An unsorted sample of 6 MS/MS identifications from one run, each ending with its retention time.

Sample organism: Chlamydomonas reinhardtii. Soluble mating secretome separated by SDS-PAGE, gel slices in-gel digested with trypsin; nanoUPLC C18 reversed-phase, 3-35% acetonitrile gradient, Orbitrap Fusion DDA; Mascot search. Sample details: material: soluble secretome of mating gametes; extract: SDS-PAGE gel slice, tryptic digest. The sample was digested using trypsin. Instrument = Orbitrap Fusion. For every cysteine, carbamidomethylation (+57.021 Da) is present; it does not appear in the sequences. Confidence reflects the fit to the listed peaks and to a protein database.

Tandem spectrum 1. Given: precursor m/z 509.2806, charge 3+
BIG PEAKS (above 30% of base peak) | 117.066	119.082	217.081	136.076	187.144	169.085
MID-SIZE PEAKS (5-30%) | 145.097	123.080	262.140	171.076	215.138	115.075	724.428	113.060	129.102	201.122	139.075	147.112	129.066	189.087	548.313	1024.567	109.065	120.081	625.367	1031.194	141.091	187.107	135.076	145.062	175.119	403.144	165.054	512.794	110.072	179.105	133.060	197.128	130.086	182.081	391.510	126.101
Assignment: TDITAGGSVVHIIDK [99%]
Fragment assignments:
  110.072 imm. H
  129.102 y1-H2O
  130.086 y1-NH3
  147.112 y1
  189.087 a2
  217.081 b2
  262.140 y2
  512.794 y10++
  548.313 y11++
  625.367 y5
  724.428 y6
  1024.567 y10
Retention time: 79.9 min

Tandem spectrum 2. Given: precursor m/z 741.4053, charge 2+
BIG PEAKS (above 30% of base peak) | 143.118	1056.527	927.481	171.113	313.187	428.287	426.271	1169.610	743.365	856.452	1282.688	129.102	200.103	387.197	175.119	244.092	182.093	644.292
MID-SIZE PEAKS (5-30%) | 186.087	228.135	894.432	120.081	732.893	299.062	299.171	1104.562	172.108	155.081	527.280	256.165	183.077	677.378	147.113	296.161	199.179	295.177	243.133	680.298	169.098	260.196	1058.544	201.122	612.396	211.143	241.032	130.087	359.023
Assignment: QALLEALVQEPDR [90%]
Fragment assignments:
  172.108 a2
  175.119 y1
  182.093 b2-H2O
  183.077 b2-NH3
  200.103 b2
  228.135 int VQ
  243.133 int LE
  295.177 b3-H2O
  296.161 b3-NH3
  313.187 b3
  387.197 y3
  426.271 b4
  644.292 y5
  677.378 y12++
  732.893 parent-NH3++
  743.365 y6
  856.452 y7
  927.481 y8
  1056.527 y9
  1169.610 y10
  1282.688 y11
Retention time: 106.2 min

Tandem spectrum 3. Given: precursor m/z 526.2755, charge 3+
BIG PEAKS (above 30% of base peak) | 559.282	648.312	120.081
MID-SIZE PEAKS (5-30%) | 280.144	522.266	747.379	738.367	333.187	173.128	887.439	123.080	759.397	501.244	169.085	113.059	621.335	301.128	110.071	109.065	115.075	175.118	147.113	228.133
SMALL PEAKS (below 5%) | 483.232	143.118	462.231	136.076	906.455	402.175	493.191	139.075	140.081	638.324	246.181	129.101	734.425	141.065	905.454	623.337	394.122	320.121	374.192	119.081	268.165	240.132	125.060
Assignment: HYTVFVASIPESAR [99%]
Fragment assignments:
  110.071 imm. H
  120.081 imm. F
  136.076 imm. Y
  175.118 y1
  280.144 y5++
  301.128 b2
  333.187 y3
  374.192 b6++
  402.175 b3
  462.231 y4
  483.232 b4-H2O
  501.244 b4
  559.282 y5
  648.312 b5
  747.379 b6
  759.397 y7
  887.439 b8-H2O
  905.454 b8
  906.455 b8 13C
Retention time: 83.5 min

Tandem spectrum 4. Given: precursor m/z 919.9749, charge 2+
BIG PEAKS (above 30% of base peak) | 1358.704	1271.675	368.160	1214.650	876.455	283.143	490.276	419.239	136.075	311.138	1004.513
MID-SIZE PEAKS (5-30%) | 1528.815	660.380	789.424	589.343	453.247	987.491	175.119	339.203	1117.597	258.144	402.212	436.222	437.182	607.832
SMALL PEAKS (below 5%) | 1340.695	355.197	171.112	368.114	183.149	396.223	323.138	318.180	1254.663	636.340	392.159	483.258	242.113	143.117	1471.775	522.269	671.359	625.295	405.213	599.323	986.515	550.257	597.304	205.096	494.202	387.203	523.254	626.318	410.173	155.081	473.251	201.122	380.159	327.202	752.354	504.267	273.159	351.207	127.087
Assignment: YFGLSGPLQSEAVAPFR [99%]
Fragment assignments:
  127.087 int GP-CO
  136.075 imm. Y
  143.117 int GL-CO
  155.081 int GP
  171.112 int GL
  175.119 y1
  201.122 int LS
  205.096 int FG
  242.113 int SGP
  258.144 int GLS
  283.143 a2
  311.138 b2
  318.180 int FGL
  339.203 int PLQ
  355.197 int LSGP
  368.160 b3
  396.223 int GPLQ
  402.212 y3-NH3
  405.213 int FGLS
  419.239 y3
  473.251 y4-NH3
  490.276 y4
  589.343 y5
  597.304 a6
  607.832 y11++
  625.295 b6
  636.340 y12++
  660.380 y6
  789.424 y7
  876.455 y8
  987.491 y9-NH3
  1004.513 y9
  1117.597 y10
  1214.650 y11
  1271.675 y12
  1340.695 y13-H2O
  1358.704 y13
  1471.775 y14
  1528.815 y15
Retention time: 122.9 min

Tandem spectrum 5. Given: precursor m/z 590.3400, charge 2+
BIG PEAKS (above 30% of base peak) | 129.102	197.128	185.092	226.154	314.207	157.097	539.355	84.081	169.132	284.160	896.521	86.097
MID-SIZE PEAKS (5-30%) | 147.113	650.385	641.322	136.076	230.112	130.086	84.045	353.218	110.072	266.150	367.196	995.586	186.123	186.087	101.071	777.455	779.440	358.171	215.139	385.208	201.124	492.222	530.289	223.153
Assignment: SPVTQQPKPVV [99%]
Fragment assignments:
  84.045 imm. Q-NH3
  84.081 imm. K-NH3
  101.071 imm. Q
  157.097 a2
  169.132 int PV-CO
  185.092 b2
  197.128 int PV
  201.124 int VT
  226.154 int PK
  230.112 int TQ
  266.150 b3-H2O
  284.160 b3
  314.207 y3
  358.171 int TQQ
  367.196 b4-H2O
  385.208 b4
  539.355 y5
  641.322 b6
  650.385 y6-NH3
  896.521 y8
  995.586 y9
Retention time: 50.5 min

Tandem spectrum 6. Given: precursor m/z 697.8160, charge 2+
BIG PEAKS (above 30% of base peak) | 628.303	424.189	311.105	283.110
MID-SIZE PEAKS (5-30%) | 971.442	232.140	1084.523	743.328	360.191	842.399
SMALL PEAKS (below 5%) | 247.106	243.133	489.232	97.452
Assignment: M[+15.9949]YIEVDPSPDGR [99%]
Fragment assignments:
  232.140 y2
  243.133 int IE
  247.106 b2-CH4SO
  283.110 a2
  311.105 b2
  360.191 b3-CH4SO
  424.189 b3
  489.232 b4-CH4SO
  628.303 y6
  743.328 y7
  842.399 y8
  971.442 y9
  1084.523 y10
Retention time: 63.2 min